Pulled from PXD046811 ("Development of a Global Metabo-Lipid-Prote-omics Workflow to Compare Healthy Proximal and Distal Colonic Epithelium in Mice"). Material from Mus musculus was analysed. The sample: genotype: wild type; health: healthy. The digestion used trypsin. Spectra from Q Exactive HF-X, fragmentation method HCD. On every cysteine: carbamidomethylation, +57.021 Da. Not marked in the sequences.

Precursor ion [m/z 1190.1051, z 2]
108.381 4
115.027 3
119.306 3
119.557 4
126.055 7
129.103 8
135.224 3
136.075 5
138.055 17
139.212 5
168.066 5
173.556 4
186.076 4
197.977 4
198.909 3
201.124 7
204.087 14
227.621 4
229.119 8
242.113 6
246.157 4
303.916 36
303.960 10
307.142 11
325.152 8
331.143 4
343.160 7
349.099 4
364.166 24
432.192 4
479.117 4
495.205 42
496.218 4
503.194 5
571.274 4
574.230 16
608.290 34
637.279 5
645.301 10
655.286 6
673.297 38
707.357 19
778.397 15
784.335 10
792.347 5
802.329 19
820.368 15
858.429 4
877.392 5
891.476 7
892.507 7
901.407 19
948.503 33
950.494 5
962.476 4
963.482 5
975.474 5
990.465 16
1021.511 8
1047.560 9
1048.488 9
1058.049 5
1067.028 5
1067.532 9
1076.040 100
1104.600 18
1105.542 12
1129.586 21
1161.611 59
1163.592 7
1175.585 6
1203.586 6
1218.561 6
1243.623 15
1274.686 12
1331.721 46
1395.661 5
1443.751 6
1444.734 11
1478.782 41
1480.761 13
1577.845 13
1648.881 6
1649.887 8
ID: VEPGSTCAVFGLGGVGLAVIMGCK (fairly confident)
Elemental formula: C103H171N27O31S3
Theoretical neutral mass: 2378.1796 Da
Mass error: +6.7 ppm
Bonds covered: 18 of 23
Protein: Alcohol dehydrogenase class-3 (Adh5, P28474)
Position in protein: 189-212
Organism: Mus musculus
Stretches of unproven order: V1-E2, P3-T6, C23-K24
Annotation:
- y2, 307.142
- y3, 364.166
- y4, 495.205
- y5, 608.290
- y6, 707.357
- y7, 778.397
- y8, 891.476
- y9, 948.503
- y10, 1047.560
- y11, 1104.600
- y12, 1161.611
- y13, 1274.686
- y14, 1331.721
- y15, 1478.782
- y16, 1577.845
- y17, 1648.881
- y22++, 1076.040
- b2, 229.119
- b6, 571.274
- b8, 802.329
- b9, 901.407
- b10, 1048.488
- b12, 1218.561
- y1-H2O, 129.103
- y22-H2O++, 1067.028
- y22-NH3++, 1067.532
- b8-H2O, 784.335
- a2, 201.124
- internal PGS, 242.113
- internal CAV, 331.143
- internal PGST, 343.160
- internal MGC, 349.099
- internal TCAV, 432.192
- internal PGSTC, 503.194
- internal PGSTCA, 574.230
- y17 iso1, 1649.887